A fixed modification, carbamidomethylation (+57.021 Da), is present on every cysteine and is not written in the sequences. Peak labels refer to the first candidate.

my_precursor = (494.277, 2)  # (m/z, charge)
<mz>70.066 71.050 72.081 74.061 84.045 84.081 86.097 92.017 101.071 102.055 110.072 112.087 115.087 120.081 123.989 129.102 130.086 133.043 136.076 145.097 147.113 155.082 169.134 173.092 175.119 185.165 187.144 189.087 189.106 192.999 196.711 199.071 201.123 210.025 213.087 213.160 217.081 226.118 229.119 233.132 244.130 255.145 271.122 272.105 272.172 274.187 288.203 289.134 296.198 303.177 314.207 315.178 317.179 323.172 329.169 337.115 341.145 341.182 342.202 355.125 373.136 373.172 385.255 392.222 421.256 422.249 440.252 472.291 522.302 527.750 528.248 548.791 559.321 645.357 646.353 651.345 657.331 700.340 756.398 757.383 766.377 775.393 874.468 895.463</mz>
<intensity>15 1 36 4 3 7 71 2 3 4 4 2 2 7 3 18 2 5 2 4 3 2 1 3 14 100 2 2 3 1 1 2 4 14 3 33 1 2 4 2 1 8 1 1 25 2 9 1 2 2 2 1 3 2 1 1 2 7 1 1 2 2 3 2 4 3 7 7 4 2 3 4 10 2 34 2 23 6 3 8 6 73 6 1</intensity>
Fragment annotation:
| m/z | ion |
|---|---|
| 175.119 | y1 |
| 272.172 | y2 |
| 385.255 | y3 |
| 472.291 | y4 |
| 559.321 | y5 |
| 646.353 | y6 |
| 775.393 | y7 |
| 874.468 | y8 |
| 213.160 | b2 |
| 342.202 | b3 |
| 255.145 | y2-NH3 |
| 757.383 | y7-H2O |
| 185.165 | a2 |
| 314.207 | a3 |
| 189.087 | int. ES-CO |
| 199.071 | int. ES-H2O |
| 201.123 | int. SL |
| 217.081 | int. ES |
| 229.119 | int. VE |
| 70.066 | imm(P) |
| 72.081 | imm(V) |
| 84.045 | imm(E-H2O) |
| 86.097 | imm(L/I) |
| 102.055 | imm(E) |
| 112.087 | imm(R-NH3) |
Best hit: LVESSSLPR - 0.99
Elemental formula: C42H74N12O15
Matched intensity: 69%
Cleavages seen: 8 of 8
From protein: Heterokaryon incompatibility domain-containing protein (SMACR_04480, A0A8S8ZYM9)
Protein positions: 74-82
Organism: Sordaria macrospora

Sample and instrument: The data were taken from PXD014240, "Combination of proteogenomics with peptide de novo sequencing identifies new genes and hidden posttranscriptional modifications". Sample source (organism): Sordaria macrospora. Conditions of this sample: strain: R19027 (wild type); genotype: wild type; genome: PRJNA391581; material: mycelium; time: 7 days; medium: BMM liquid medium; method: trypsin digestion, pH 8. Protein digestion was performed with trypsin.